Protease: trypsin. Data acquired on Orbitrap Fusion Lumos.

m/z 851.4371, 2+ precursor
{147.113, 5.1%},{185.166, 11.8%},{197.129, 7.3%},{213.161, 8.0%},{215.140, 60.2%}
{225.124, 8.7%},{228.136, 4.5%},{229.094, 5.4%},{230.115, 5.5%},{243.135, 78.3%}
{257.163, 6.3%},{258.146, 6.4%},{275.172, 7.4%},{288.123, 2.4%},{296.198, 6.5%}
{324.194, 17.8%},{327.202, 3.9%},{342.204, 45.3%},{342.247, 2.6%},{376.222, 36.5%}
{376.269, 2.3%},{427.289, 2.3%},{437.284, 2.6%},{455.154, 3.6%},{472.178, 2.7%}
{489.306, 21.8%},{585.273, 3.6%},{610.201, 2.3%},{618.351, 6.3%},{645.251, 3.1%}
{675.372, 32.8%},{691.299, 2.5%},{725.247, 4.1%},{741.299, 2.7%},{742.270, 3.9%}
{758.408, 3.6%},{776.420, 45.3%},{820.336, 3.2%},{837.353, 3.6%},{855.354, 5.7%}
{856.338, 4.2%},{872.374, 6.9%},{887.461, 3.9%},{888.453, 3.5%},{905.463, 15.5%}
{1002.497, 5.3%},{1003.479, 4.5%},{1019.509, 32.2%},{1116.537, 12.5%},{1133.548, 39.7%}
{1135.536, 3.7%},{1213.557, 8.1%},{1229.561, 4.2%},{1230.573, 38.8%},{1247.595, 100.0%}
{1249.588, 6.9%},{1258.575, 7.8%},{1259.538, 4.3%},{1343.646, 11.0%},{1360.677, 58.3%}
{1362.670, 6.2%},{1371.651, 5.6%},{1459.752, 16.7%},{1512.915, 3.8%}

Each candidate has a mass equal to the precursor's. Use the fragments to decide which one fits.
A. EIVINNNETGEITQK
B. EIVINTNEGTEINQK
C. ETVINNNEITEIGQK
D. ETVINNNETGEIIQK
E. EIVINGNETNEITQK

The answer is EIVINNNETGEITQK, option A.

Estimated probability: 99%
Assigned peaks: {"y11": 1247.60, "b2": 243.14, "a2": 215.14, "y12": 1360.68, "b3": 342.20, "y7": 776.42, "y10": 1133.55, "y11-NH3": 1230.57, "y3": 376.22, "y6": 675.37, "y9": 1019.51, "y4": 489.31, "b3-H2O": 324.19, "y13": 1459.75, "y8": 905.46, "int(IV-CO)": 185.17, "y12-NH3": 1343.65, "b2-H2O": 225.12, "int(IV)": 213.16, "y2": 275.17, "y2-NH3": 258.15, "y2-H2O": 257.16, "y5": 618.35, "int(TQ)": 230.12, "int(NN)": 229.09, "y1": 147.11, "int(IN)": 228.14, "y8-H2O": 887.46, "int(VIN)": 327.20, "y7-H2O": 758.41, "int(NNNE)": 472.18, "b4-H2O": 437.28, "int(ETG)": 288.12}